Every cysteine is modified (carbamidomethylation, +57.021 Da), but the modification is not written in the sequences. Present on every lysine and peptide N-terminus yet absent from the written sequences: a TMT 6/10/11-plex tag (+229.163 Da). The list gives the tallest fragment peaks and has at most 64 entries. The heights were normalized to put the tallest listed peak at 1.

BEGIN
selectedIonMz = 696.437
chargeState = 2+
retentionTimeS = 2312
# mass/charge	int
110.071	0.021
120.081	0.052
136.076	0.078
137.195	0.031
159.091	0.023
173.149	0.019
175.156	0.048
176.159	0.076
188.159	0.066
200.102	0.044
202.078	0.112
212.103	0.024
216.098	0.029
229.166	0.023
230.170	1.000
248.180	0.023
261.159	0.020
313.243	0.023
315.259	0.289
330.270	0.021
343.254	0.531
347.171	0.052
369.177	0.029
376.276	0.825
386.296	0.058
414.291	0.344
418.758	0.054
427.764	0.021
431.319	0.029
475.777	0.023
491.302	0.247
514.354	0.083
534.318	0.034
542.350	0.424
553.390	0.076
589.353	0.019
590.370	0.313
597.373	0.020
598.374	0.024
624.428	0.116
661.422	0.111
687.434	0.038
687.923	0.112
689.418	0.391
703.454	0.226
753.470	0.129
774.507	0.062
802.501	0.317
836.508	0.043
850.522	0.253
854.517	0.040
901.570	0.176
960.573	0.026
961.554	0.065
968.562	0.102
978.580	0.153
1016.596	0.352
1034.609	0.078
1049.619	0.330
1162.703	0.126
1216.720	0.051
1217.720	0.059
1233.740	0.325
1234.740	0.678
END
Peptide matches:
1) LAQFIVDK (prob. 99%)
Backbone bonds with an ion: 7 of 7
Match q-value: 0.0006
Neutral mass: 1390.859 Da
Annotated peaks:
- 120.081: immonium F
- 200.102: int(AQ)
- 230.170: tag ion
- 261.159: int(FI)
- 315.259: a1
- 343.254: b1
- 347.171: int(AQF)
- 376.276: y1
- 386.296: a2
- 414.291: b2
- 491.302: y2
- 514.354: a3
- 542.350: b3
- 590.370: y3
- 661.422: a4
- 687.434: precursor-H2O^2+
- 687.923: precursor-NH3^2+
- 689.418: b4
- 703.454: y4
- 774.507: a5
- 802.501: b5
- 850.522: y5
- 901.570: b6
- 960.573: y6-H2O
- 961.554: y6-NH3
- 978.580: y6
- 1016.596: b7
- 1049.619: y7

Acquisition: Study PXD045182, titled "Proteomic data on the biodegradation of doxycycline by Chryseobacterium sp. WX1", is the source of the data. Origin (species): Chryseobacterium sp. P567. The sample: strain: WX1; material: cells; time: 24 h; medium: doxycycline degradation medium. Digestion: trypsin. Mass spectrometer: Orbitrap Exploris 480. Fragmentation method: HCD.